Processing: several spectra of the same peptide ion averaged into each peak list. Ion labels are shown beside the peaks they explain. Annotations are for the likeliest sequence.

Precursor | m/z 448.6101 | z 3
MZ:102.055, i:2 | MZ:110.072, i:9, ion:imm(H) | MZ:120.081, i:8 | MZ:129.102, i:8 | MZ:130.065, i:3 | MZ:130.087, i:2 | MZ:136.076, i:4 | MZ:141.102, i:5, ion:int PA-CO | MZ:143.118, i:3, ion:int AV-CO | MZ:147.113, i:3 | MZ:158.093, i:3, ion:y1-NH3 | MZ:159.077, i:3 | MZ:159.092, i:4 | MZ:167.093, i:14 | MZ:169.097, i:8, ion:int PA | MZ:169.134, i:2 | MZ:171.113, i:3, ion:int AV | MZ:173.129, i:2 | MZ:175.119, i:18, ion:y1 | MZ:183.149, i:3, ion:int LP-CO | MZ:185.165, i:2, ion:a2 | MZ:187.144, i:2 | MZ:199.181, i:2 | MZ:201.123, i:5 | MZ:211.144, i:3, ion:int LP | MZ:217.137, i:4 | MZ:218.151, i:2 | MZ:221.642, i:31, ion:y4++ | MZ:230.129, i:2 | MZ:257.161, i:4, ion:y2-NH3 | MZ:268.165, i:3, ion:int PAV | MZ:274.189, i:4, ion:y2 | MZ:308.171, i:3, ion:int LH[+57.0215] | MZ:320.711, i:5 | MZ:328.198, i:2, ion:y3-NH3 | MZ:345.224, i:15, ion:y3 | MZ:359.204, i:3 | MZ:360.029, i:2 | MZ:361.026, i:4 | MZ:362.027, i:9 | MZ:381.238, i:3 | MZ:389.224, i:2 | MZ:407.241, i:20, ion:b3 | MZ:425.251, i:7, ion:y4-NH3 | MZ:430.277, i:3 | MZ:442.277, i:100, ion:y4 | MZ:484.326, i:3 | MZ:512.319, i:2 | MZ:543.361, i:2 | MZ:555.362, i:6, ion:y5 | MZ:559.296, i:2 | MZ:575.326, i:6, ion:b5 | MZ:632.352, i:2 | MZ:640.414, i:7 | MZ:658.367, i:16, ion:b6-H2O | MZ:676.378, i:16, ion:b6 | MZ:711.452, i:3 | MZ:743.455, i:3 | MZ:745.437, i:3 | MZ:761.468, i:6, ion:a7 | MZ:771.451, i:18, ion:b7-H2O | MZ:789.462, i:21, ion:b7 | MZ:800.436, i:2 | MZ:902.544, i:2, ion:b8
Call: VLH[+57.0215]PATLLPAVR
Match confidence: fair, 75%
Close rivals: [+57.0215]-VLHPATLLPAVR - speculative, 25%
The peaks do not settle the modification site.
Protein match: Lysine-sensitive aspartokinase 3 (lysC, P08660)
Location: 258-269

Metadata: In terms of species, the sample is from Escherichia coli. Fragmentation: HCD.